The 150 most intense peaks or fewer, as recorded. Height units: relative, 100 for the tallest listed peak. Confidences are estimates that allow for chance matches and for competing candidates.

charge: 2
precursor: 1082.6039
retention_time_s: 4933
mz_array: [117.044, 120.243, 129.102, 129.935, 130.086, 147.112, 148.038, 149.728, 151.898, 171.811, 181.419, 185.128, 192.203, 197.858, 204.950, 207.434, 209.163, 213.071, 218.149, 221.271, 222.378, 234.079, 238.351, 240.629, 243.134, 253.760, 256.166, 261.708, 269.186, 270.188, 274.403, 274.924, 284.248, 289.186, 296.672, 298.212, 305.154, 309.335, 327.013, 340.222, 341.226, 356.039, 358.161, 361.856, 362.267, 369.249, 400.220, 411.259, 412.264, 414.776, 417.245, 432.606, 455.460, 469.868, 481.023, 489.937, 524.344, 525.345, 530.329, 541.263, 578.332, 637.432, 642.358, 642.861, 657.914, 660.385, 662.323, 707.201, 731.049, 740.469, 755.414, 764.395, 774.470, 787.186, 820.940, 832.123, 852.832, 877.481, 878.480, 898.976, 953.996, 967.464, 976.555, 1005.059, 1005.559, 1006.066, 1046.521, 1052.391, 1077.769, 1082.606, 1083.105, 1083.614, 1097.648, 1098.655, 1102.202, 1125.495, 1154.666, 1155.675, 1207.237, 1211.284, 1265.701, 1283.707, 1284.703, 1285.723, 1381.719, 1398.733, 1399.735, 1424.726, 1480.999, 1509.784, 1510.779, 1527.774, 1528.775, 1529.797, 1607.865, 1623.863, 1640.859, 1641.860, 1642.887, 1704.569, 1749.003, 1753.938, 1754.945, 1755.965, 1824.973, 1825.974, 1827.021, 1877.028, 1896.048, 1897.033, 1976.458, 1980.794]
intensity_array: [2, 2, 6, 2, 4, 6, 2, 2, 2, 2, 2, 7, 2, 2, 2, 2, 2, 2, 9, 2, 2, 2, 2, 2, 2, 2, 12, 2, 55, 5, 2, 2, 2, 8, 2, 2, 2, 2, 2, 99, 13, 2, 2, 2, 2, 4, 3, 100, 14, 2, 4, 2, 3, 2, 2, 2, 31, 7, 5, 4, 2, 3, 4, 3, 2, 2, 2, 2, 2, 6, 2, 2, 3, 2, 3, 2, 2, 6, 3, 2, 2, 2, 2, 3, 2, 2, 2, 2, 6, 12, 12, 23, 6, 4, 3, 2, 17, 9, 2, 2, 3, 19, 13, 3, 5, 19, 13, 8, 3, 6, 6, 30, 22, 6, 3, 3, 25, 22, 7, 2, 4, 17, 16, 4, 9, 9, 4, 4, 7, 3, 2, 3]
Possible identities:
1) [Acetyl]-LLAALLEDEGGSGRPLLQAAK, confident, 99%
Molecular formula: C95H162N26O31 | Error: +1.5 ppm | Explained intensity: 81% | Bond coverage: 16 of 20 | Organism: Homo sapiens
What each peak is: 129.102 [y1-H2O], 130.086 [y1-NH3], 147.112 [y1], 185.128 [internal LA], 218.149 [y2], 243.134 [internal LE], 256.166 [internal LAA], 269.186 [b2], 270.188 [b2+i], 289.186 [y3], 298.212 [internal ALL], 340.222 [b3], 341.226 [b3+i], 358.161 [internal LED], 369.249 [internal LAAL], 400.220 [y4-NH3], 411.259 [b4], 412.264 [b4+i], 417.245 [y4], 524.344 [b5], 525.345 [b5+i], 530.329 [y5], 637.432 [b6], 642.358 [y13^2], 642.861 [y13^2+i], 740.469 [y7], 764.395 [y15^2], 820.940 [y16^2], 877.481 [y17^2], 1005.059 [y20^2], 1005.559 [y20^2+i], 1006.066 [y20^2+2i], 1082.606 [precursor^2], 1083.105 [precursor^2+i], 1083.614 [precursor^2+2i], 1097.648 [y11], 1098.655 [y11+i], 1154.666 [y12], 1155.675 [y12+i], 1265.701 [y13-H2O], 1283.707 [y13], 1284.703 [y13+i], 1381.719 [y14-NH3], 1398.733 [y14], 1399.735 [y14+i], 1424.726 [b14], 1509.784 [y15-H2O], 1510.779 [y15-H2O+i], 1527.774 [y15], 1528.775 [y15+i], 1640.859 [y16], 1641.860 [y16+i], 1753.938 [y17], 1754.945 [y17+i], 1824.973 [y18], 1825.974 [y18+i]

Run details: Source species: Homo sapiens. Sample details: clinical group: histologically normal; time: adult; material: platelets; extract: SDS-PAGE gel protein fractionation; method: gel fractionation, LTQ Orbitrap Elite; fraction: 02. The peptides result from digestion with trypsin. For these spectra the fragmentation method was HCD.